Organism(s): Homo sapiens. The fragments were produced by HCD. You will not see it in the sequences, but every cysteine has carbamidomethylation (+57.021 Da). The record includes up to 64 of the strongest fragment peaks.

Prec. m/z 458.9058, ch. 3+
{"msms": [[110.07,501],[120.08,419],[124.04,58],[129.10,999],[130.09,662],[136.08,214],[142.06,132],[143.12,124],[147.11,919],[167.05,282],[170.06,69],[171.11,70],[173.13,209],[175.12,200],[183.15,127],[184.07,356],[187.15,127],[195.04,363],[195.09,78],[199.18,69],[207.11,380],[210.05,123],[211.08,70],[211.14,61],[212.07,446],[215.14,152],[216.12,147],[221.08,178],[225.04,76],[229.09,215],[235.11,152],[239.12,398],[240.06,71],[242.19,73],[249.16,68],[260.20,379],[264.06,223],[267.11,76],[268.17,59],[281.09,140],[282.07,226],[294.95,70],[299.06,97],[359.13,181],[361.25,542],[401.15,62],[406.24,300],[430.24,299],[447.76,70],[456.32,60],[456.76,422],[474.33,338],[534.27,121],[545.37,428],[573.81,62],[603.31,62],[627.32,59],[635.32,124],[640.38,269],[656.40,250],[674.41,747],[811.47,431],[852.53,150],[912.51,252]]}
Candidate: NNSFTHEALTLK
Posterior probability: 0.99
Chemical formula: C60H95N17O20
Monoisotopic mass: 1373.6939 Da
Precursor mass error: +1.2 ppm
Share of listed intensity explained: 65%
Bond coverage: 9 of 11
Protein: Signal recognition particle receptor subunit alpha (SRPRA, P08240)
Taxon: Homo sapiens
Precursor neutral mass: 1373.696 Da
Residues whose order the peaks leave open: S3-F4
Peaks accounted for: 147.11 [y1] | 260.20 [y2] | 361.25 [y3] | 474.33 [y4] | 545.37 [y5] | 674.41 [y6] | 811.47 [y7] | 406.24 [y7^2+] | 912.51 [y8] | 456.76 [y8^2+] | 573.81 [y10^2+] | 229.09 [b2] | 129.10 [y1-H2O] | 130.09 [y1-NH3] | 242.19 [y2-H2O] | 456.32 [y4-H2O] | 656.40 [y6-H2O] | 447.76 [y8-H2O^2+] | 211.08 [b2-H2O] | 212.07 [b2-NH3] | 187.15 [internal-LT-CO] | 207.11 [internal-SF-CO] | 215.14 [internal-LT] | 235.11 [internal-SF] | 239.12 [internal-TH] | 267.11 [internal-HE] | 110.07 [imm H] | 120.08 [imm F]